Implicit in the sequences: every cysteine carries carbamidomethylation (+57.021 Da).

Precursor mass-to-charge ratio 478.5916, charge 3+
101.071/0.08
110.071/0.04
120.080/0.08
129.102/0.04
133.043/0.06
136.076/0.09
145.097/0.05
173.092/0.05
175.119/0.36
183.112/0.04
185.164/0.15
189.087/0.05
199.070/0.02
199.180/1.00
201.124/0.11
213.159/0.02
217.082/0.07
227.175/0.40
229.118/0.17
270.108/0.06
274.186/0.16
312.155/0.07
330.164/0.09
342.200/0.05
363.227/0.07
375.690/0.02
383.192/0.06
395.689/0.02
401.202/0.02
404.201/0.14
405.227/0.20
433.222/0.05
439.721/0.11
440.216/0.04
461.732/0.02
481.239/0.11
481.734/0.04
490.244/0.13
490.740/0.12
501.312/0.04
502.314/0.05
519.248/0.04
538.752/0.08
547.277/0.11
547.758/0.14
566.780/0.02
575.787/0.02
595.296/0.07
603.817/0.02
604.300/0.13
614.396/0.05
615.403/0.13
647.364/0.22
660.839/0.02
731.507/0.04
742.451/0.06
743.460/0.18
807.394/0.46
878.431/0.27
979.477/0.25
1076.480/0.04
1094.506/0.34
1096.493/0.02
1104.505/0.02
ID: ILLDTACK[GG]MVR - very strong, 99%
Formula: C60H108N18O18S2 | Theoretical neutral mass: 1432.7530 Da | Explained intensity: 75% | Organism: Mus musculus
Assigned peaks:
101.071/0.08 ?
110.071/0.04 ?
120.080/0.08 ?
129.102/0.04 ?
133.043/0.06 Imm-C(cam)
136.076/0.09 ?
145.097/0.05 int(TA-CO)
173.092/0.05 int(TA)
175.119/0.36 y1
183.112/0.04 ?
185.164/0.15 ?
189.087/0.05 int(DT-CO)
199.070/0.02 int(DT-H2O)
199.180/1.00 a2
201.124/0.11 int(LD-CO)
213.159/0.02 ?
217.082/0.07 int(DT)
227.175/0.40 b2
229.118/0.17 int(LD)
270.108/0.06 ?
274.186/0.16 y2
312.155/0.07 int(LDT-H2O)
330.164/0.09 int(LDT)
342.200/0.05 int(LLD)
363.227/0.07 ?
375.690/0.02 ?
383.192/0.06 ?
395.689/0.02 y5-NH3(2+)
401.202/0.02 int(LDTA)
404.201/0.14 y5(2+)
405.227/0.20 y3
433.222/0.05 ?
439.721/0.11 y6(2+)
440.216/0.04 ?
461.732/0.02 ?
481.239/0.11 y7-H2O(2+)
481.734/0.04 y7-NH3(2+)
490.244/0.13 y7(2+)
490.740/0.12 ?
501.312/0.04 ?
502.314/0.05 ?
519.248/0.04 ?
538.752/0.08 y8-H2O(2+)
547.277/0.11 ?
547.758/0.14 y8(2+)
566.780/0.02 ?
575.787/0.02 ?
595.296/0.07 y9-H2O(2+)
603.817/0.02 ?
604.300/0.13 y9(2+)
614.396/0.05 ?
615.403/0.13 ?
647.364/0.22 y4
660.839/0.02 y10(2+)
731.507/0.04 ?
742.451/0.06 ?
743.460/0.18 ?
807.394/0.46 y5
878.431/0.27 y6
979.477/0.25 y7
1076.480/0.04 ?
1094.506/0.34 y8
1096.493/0.02 ?
1104.505/0.02 ?

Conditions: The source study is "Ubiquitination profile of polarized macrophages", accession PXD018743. Species of origin: Mus musculus. The sample: material: macrophages; treatment: vehicle (PBS); extract: K-ε-GG ubiquitin remnant peptide enrichment. The protein sample was treated with trypsin for digestion. The mass spectrometer used was Q Exactive, with HCD as the fragmentation method.